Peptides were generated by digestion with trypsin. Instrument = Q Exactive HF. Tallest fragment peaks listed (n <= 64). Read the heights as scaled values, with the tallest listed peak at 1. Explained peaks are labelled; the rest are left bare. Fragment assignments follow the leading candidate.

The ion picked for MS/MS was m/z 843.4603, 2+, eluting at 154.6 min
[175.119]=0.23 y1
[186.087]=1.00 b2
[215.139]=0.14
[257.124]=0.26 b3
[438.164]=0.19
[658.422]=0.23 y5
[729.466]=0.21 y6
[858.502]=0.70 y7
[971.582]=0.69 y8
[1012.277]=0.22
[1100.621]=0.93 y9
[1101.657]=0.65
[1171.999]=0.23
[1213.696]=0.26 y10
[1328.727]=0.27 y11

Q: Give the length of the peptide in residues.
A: 15 amino acid residues.

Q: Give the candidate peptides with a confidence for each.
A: GQATDIEIEAKEILR
Estimated probability: 0.99

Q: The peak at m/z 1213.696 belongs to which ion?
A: Ion y10 is the peak at m/z 1213.696: the last 10 residues (IEIEAKEILR), charge 1+.